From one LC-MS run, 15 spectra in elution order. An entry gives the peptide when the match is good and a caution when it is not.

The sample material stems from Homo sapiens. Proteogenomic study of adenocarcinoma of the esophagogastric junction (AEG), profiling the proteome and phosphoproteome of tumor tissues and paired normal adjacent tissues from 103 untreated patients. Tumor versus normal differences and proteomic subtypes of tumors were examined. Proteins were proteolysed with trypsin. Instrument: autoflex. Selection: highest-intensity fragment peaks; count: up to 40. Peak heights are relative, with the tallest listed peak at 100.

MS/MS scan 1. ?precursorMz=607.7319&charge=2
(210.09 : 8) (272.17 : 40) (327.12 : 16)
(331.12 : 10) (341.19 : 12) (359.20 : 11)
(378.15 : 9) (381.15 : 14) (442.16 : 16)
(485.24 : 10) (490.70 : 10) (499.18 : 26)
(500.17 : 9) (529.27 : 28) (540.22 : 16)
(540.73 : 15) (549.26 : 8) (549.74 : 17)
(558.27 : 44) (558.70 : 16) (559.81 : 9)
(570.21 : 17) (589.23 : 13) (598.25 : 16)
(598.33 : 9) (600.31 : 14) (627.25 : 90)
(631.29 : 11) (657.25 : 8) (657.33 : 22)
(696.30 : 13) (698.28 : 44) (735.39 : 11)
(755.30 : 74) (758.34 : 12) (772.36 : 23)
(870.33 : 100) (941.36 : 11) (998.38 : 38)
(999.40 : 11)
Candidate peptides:
- ESGADGASTS[+79.9663]PR, 0.95
- ESGADGAST[+79.9663]SPR, 0.05
The peaks do not settle the modification site.
Mods: phosphorylation on S10 | Elemental formula: C43H72N15O24P | Matched intensity: 70% | Species: Homo sapiens | Measured neutral mass: 1213.449 Da
Fragment annotation for the first candidate:
- y2, 272.17
- b4-H2O, 327.12
- SGAD internal, 331.12
- y3-H3PO4, 341.19
- b5-H2O, 442.16
- y10-H2O++, 490.70
- b6-H2O, 499.18
- y5-H3PO4, 529.27
- y4, 540.22
- b7-H2O, 570.21
- y6-H3PO4, 600.31
- y5, 627.25
- b8-H2O, 657.25
- y7-H3PO4, 657.33
- y6, 698.28
- y7, 755.30
- y8-H3PO4, 772.36
- y8, 870.33
- y9, 941.36
- y10, 998.38

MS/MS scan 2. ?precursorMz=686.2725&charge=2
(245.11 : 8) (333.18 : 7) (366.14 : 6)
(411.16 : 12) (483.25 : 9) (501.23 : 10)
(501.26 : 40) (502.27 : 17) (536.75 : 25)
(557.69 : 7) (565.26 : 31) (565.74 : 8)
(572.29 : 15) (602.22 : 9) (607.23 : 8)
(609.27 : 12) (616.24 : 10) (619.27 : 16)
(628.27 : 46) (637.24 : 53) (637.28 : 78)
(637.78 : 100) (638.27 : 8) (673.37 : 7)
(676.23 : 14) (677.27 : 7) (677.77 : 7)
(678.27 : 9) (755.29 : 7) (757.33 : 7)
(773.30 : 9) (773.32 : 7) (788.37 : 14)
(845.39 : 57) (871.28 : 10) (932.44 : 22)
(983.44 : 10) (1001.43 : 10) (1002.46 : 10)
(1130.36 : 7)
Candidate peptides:
- GSGAS[+79.9663]SGDTAPAADK, 0.98
Mods: phosphorylation on S5 | Elemental formula: C50H83N16O27P | Matched intensity: 62% | Species: Homo sapiens | Measured neutral mass: 1370.530 Da
Fragment annotation:
- y2-NH3, 245.11
- y3, 333.18
- y5-H2O, 483.25
- y11-H3PO4++, 501.23
- y5, 501.26
- y12-H3PO4++, 536.75
- y13-H3PO4++, 565.26
- y6, 572.29
- prec-H3PO4++, 637.28
- prec-H3PO4++ isotope, 637.78
- prec-H2O++, 677.27
- prec-H2O++ isotope, 677.77
- b10-H3PO4, 773.30
- y8, 788.37
- y9, 845.39
- b10, 871.28
- y10, 932.44
- y11-H3PO4, 1001.43

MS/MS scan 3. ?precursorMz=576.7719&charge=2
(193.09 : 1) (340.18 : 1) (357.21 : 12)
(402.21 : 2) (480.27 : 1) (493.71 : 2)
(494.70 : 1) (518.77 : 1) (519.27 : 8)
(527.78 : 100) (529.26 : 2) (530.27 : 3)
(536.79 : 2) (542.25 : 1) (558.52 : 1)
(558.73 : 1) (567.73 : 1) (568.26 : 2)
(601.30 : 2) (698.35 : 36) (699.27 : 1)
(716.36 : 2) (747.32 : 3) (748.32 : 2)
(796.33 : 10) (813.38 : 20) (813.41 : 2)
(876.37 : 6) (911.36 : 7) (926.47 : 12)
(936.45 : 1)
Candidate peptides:
- KLDPAQS[+79.9663]ASR, 0.50
- KLDPAQSAS[+79.9663]R, 0.45
The peaks do not settle the modification site.
Species: Homo sapiens | Measured neutral mass: 1151.529 Da
Fragment annotation for the first candidate:
- b3-NH3, 340.18
- b3, 357.21
- y4-H3PO4, 402.21
- prec-H3PO4++, 527.78
- y5-H3PO4, 530.27
- prec-NH3++, 568.26
- y6-H3PO4, 601.30
- y7-H3PO4, 698.35
- y6, 699.27
- y7, 796.33
- y8-H3PO4, 813.38
- y8, 911.36
- y9-H3PO4, 926.47

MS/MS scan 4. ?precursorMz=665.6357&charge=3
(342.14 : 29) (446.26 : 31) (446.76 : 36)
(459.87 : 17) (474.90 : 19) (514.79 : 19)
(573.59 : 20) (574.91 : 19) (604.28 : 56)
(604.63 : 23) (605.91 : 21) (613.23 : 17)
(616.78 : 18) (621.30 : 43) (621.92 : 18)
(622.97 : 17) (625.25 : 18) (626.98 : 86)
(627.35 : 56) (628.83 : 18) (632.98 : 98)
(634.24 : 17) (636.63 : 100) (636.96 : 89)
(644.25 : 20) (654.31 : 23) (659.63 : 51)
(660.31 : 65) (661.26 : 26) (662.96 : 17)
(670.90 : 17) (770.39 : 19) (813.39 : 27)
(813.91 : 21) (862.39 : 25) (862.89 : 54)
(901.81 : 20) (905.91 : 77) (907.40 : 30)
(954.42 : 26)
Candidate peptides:
- SPSSESS[+79.9663]PQHPTPPARPR, 0.45
- SPSSES[+79.9663]SPQHPTPPARPR, 0.25
- SPSS[+79.9663]ESSPQHPTPPARPR, 0.15
The peaks do not settle the modification site.
Species: Homo sapiens | Measured neutral mass: 1993.885 Da
Fragment annotation for the first candidate:
- y8++, 446.26
- y9++, 514.79
- y11++, 627.35
- prec-H3PO4+++, 632.98
- b7-H3PO4, 644.25
- prec-H2O+++, 659.63
- b16-H3PO4++, 813.39
- b16++, 862.39
- y16++, 905.91
- y17++, 954.42

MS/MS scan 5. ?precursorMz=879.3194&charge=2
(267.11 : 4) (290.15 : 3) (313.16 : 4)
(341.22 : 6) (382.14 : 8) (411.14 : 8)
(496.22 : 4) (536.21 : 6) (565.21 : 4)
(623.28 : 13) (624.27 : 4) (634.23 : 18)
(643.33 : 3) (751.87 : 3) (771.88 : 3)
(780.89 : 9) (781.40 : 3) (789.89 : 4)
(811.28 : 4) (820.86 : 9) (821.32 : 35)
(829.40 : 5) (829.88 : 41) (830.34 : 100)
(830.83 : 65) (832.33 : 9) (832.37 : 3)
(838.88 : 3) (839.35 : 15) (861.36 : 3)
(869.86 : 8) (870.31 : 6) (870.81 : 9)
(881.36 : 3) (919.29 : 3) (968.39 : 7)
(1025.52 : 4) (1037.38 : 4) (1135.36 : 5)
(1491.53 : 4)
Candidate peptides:
- HEDLQTDESS[+79.9663]MDDR, 0.50
- HEDLQTDES[+79.9663]SMDDR, 0.50
The peaks do not settle the modification site.
Species: Homo sapiens | Measured neutral mass: 1756.624 Da
Fragment annotation for the first candidate:
- b2, 267.11
- y2, 290.15
- b3, 382.14
- y4, 536.21
- b5, 623.28
- y7-H3PO4, 821.32
- prec-H3PO4++, 830.34
- b7, 839.35
- prec-H2O++, 870.31
- prec-NH3++, 870.81
- y7, 919.29
- b8, 968.39
- y9-H3PO4, 1037.38
- y9, 1135.36
- y12, 1491.53

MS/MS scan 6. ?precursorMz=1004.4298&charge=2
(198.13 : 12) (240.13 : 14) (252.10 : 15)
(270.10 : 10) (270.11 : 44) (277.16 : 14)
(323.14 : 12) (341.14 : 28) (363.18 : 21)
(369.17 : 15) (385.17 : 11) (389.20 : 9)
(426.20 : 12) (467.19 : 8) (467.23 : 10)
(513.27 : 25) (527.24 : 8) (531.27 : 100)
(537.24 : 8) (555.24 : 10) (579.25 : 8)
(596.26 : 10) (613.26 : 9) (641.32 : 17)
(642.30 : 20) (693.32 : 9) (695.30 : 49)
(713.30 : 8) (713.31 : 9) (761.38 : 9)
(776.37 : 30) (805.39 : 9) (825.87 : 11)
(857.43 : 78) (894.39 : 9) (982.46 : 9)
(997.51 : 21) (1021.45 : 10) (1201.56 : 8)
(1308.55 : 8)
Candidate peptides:
- [+42.0106]-SASAPAAEGEGT[+79.9663]PTQPASEK, 0.85
Mods: acetylation on the N-terminus and phosphorylation on T12 | Elemental formula: C79H127N22O37P | Matched intensity: 61% | Species: Homo sapiens | Measured neutral mass: 2006.845 Da
Fragment annotation:
- APA internal, 240.13
- b3-H2O, 270.11
- b4-H2O, 341.14
- y3, 363.18
- PAAE internal, 369.17
- PAAEG internal, 426.20
- y5-H2O, 513.27
- b6, 527.24
- y5, 531.27
- PAAEGE internal, 555.24
- y6-H2O, 641.32
- y6-NH3, 642.30
- y16-H3PO4++, 776.37
- y8, 857.43
- y10-H3PO4, 997.51

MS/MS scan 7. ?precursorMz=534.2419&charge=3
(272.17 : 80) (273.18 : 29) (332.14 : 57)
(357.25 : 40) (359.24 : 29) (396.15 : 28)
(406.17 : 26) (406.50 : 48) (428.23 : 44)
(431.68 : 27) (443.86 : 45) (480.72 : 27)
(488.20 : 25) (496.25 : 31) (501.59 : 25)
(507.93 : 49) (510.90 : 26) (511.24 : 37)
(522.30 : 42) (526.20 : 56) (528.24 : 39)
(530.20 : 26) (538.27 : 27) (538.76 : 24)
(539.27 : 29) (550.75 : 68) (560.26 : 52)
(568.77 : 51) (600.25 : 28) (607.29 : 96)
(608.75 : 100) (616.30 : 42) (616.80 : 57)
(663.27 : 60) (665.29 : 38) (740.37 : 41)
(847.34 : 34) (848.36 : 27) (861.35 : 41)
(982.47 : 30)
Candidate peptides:
- ASLLHSMPTHSS[+79.9663]PR, 0.80
- ASLLHSMPTHS[+79.9663]SPR, 0.05
The peaks do not settle the modification site.
Species: Homo sapiens | Measured neutral mass: 1599.704 Da
Fragment annotation for the first candidate:
- y2, 272.17
- y5++, 332.14
- y4-H3PO4, 428.23
- y11+++, 443.86
- y8-NH3++, 488.20
- prec-H3PO4+++, 501.59
- b5, 522.30
- y4, 526.20
- prec-H2O+++, 528.24
- b10++, 538.27
- y10-NH3++, 600.25
- y10++, 608.75
- b12-H3PO4++, 616.30
- y5, 663.27
- b12++, 665.29
- b7, 740.37
- y7, 861.35

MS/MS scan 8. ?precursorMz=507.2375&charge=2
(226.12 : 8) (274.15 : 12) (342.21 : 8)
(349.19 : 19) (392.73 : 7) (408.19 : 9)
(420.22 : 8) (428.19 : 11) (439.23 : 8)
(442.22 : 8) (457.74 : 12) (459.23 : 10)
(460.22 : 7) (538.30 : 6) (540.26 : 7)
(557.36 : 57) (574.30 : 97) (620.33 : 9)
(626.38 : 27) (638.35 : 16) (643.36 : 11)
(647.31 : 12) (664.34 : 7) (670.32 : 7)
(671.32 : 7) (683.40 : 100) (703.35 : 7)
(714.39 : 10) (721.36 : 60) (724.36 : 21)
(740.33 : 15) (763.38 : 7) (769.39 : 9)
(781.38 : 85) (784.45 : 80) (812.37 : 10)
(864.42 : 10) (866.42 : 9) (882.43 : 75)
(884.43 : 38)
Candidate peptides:
- MTGS[+79.9663]PTLVK, 0.99
Mods: phosphorylation on S4 | Elemental formula: C40H73N10O16PS | Matched intensity: 53% | Species: Homo sapiens | Measured neutral mass: 1012.460 Da
Fragment annotation:
- y7-H3PO4++, 342.21
- y8-H3PO4++, 392.73
- y5, 557.36
- y6-H3PO4, 626.38
- b7-H3PO4, 670.32
- y7-H3PO4, 683.40
- y6, 724.36
- y7-H2O, 763.38
- b8-H3PO4, 769.39
- y7, 781.38
- y8-H3PO4, 784.45
- y8-H2O, 864.42
- y8, 882.43

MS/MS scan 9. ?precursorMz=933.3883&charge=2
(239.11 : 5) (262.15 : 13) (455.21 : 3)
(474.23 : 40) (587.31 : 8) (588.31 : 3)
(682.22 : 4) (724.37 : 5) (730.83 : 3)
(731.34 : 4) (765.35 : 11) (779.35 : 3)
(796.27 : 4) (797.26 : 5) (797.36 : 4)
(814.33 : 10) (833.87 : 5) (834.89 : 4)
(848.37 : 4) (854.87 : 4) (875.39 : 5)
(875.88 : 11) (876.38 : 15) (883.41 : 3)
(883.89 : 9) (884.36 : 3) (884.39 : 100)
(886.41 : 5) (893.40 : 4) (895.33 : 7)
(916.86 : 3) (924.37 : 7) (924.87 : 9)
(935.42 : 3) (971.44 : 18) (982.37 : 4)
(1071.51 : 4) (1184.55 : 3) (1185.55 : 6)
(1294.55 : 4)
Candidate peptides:
- THS[+79.9663]FENVSC[+57.0215]HLPDSR, 0.99
Mods: phosphorylation on S3 and carbamidomethylation on C9 | Elemental formula: C74H113N24O29PS | Matched intensity: 74% | Species: Homo sapiens | Measured neutral mass: 1864.762 Da
Fragment annotation:
- b2, 239.11
- y2, 262.15
- b4-H3PO4, 455.21
- y4, 474.23
- y5, 587.31
- b5, 682.22
- y6, 724.37
- y12++, 730.83
- y12++ isotope, 731.34
- y13-H3PO4++, 765.35
- b6, 796.27
- b7-H3PO4, 797.36
- y13++, 814.33
- y14-H3PO4++, 833.87
- y7, 884.39
- b7, 895.33
- prec-H2O++, 924.37
- prec-NH3++, 924.87
- y8, 971.44
- b8, 982.37
- y10, 1184.55
- b11-H3PO4, 1294.55

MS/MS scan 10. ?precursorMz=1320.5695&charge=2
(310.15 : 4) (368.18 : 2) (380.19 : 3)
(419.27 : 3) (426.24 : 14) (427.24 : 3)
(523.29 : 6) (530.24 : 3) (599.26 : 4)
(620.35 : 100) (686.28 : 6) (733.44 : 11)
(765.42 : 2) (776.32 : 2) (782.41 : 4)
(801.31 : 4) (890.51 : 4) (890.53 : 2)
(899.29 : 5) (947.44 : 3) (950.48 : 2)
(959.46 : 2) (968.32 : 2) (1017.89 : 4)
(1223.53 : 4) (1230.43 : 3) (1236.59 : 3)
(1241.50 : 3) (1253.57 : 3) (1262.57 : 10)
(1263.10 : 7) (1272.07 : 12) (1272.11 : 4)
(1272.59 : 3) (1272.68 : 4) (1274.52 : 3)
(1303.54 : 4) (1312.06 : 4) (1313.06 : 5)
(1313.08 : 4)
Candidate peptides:
- HAASYS[+79.9663]SDSENQGSYSGVIPPPPGR, 0.45
- HAASYSS[+79.9663]DSENQGSYSGVIPPPPGR, 0.35
- HAAS[+79.9663]YSSDSENQGSYSGVIPPPPGR, 0.10
The peaks do not settle the modification site.
Species: Homo sapiens | Measured neutral mass: 2639.124 Da
Fragment annotation for the first candidate:
- y4, 426.24
- y5, 523.29
- b5, 530.24
- b6-H3PO4, 599.26
- y6, 620.35
- b7-H3PO4, 686.28
- y7, 733.44
- b8-H3PO4, 801.31
- b8, 899.29
- b9-H2O, 968.32
- prec-NH3++, 1312.06

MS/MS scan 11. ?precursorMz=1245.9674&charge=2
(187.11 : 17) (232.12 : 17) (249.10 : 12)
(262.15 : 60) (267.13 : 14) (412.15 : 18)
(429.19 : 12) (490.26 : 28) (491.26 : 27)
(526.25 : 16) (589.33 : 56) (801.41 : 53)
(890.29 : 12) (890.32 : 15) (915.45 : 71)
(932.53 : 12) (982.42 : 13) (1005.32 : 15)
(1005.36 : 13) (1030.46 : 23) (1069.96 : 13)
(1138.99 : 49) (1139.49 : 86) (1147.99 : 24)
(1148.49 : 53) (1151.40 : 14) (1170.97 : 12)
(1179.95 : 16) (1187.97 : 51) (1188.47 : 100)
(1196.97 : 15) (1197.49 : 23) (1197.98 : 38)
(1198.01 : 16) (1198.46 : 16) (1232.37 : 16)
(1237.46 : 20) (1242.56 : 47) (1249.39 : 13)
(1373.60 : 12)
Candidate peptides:
- QHYLS[+79.9663]S[+79.9663]EDEPDDNPDVLDSR, 0.85
Mods: phosphorylation on S5 and phosphorylation on S6 | Elemental formula: C96H145N27O47P2 | Matched intensity: 42% | Species: Homo sapiens | Measured neutral mass: 2489.920 Da
Fragment annotation:
- b2-NH3, 249.10
- y2, 262.15
- b3-NH3, 412.15
- b3, 429.19
- y4, 490.26
- y5, 589.33
- y7, 801.41
- y8, 915.45
- b7, 1005.32
- y9, 1030.46
- b9-H3PO4, 1151.40
- prec-H3PO4++, 1196.97
- b9-NH3, 1232.37
- prec-NH3++, 1237.46
- y11, 1242.56
- b9, 1249.39

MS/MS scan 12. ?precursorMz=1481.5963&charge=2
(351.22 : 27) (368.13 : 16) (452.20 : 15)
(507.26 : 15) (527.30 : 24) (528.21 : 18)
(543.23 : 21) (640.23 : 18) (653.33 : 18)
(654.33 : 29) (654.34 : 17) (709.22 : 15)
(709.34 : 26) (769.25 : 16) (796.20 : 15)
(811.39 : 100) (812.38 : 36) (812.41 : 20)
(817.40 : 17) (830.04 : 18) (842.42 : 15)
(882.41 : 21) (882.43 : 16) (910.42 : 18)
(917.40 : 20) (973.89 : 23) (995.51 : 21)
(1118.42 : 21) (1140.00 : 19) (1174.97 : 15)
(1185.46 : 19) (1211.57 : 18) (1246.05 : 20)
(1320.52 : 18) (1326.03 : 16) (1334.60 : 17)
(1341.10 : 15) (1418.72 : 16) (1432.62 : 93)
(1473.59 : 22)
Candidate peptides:
- DS[+79.9663]QDASAEQSDHDDEVASLASASGGFGTK, 0.35
- DSQDAS[+79.9663]AEQSDHDDEVASLASASGGFGTK, 0.20
The peaks do not settle the modification site.
Measured neutral mass: 2961.178 Da
Fragment annotation for the first candidate:
- y7, 653.33
- y9, 811.39
- y10, 882.43
- y11, 995.51
- y23++, 1140.00
- prec-H3PO4++, 1432.62

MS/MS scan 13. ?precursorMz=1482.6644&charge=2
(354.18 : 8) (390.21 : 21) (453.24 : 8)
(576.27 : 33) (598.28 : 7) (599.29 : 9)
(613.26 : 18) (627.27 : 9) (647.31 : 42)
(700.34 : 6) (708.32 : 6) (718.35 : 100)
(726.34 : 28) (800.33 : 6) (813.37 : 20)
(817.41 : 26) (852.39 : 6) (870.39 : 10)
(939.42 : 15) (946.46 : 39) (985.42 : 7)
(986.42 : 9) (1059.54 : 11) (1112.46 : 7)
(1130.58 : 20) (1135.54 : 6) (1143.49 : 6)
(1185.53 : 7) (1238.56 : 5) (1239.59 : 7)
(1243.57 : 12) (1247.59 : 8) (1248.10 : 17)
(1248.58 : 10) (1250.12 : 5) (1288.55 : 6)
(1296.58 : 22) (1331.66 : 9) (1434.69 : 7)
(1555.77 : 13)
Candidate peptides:
- VSGEPQQSGDGSLS[+79.9663]PQAEAIEVAAGESAGR, 0.85
- VSGEPQQSGDGS[+79.9663]LSPQAEAIEVAAGESAGR, 0.15
The peaks do not settle the modification site.
Mods: phosphorylation on S14 | Elemental formula: C117H191N36O52P | Matched intensity: 75% | Species: Homo sapiens | Measured neutral mass: 2963.314 Da
Fragment annotation for the first candidate:
- PQQ internal, 354.18
- y4, 390.21
- y6, 576.27
- b6, 598.28
- PQQSGD internal, 613.26
- y7, 647.31
- y8, 718.35
- b7, 726.34
- b8, 813.37
- y9, 817.41
- b9-H2O, 852.39
- b9, 870.39
- y10, 946.46
- b10, 985.42
- y11, 1059.54
- y12, 1130.58
- y26-H3PO4++, 1247.59
- y26-H3PO4++ isotope, 1248.10
- y26++, 1296.58
- y16, 1555.77

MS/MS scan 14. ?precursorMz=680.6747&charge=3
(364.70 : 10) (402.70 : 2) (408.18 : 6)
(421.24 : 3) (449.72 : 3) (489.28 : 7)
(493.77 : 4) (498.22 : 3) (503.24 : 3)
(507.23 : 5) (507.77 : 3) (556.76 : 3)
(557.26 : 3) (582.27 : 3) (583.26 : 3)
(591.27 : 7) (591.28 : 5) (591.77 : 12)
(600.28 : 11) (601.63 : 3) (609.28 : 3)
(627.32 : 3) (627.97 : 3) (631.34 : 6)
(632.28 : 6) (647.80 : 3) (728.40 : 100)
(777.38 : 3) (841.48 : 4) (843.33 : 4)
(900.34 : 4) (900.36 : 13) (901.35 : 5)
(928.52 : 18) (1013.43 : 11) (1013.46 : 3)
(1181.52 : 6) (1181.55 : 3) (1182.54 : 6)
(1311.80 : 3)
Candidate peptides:
- ERNS[+79.9663]YLGLVSLPAASVAGR, 0.80
- ERNSY[+79.9663]LGLVSLPAASVAGR, 0.20
The peaks do not settle the modification site.
Species: Homo sapiens | Measured neutral mass: 2039.002 Da
Fragment annotation for the first candidate:
- y8++, 364.70
- y5, 489.28
- b8-H2O++, 498.22
- b8++, 507.23
- b9-H3PO4++, 507.77
- b9++, 556.76
- b9++ isotope, 557.26
- b10-H2O++, 591.27
- b10-NH3++, 591.77
- b10++, 600.28
- y7, 631.34
- b5-H3PO4, 632.28
- b11-H2O++, 647.80
- y8, 728.40
- y9, 841.48
- b6, 843.33
- b7, 900.36
- y10, 928.52
- b8, 1013.43
- b10-H2O, 1181.55
- b10-NH3, 1182.54

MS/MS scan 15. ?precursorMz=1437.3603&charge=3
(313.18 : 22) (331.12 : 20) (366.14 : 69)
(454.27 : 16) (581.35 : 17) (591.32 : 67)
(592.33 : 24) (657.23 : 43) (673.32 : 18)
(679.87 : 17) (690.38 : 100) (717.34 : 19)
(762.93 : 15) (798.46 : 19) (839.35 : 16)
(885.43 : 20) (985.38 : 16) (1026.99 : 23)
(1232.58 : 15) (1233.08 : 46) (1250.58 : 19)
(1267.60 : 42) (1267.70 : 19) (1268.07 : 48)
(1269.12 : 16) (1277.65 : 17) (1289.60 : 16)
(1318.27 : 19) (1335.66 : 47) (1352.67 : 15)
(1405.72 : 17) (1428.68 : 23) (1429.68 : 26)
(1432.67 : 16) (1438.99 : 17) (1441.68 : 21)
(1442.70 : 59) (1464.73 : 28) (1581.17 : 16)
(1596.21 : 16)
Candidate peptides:
- [+42.0106]-AQVLHVPAPFPGTPGPAS[+79.9663]PPAFPAKDPDPPYSVETPYGYR, 0.20
- [+42.0106]-AQVLHVPAPFPGT[+79.9663]PGPASPPAFPAKDPDPPYSVETPYGYR, 0.15
The peaks do not settle the modification site.
Measured neutral mass: 4309.059 Da
Fragment annotation for the first candidate:
- a3, 313.18
- b4, 454.27
- b5, 591.32
- PPYSVE internal, 673.32
- b6, 690.38
- y7, 885.43
- y22++, 1232.58
- b25-H2O++, 1269.12
- b26++, 1335.66
- y12, 1428.68
- y12 isotope, 1429.68
- b28-H2O++, 1432.67
- b28++, 1441.68
- y30-NH3++, 1596.21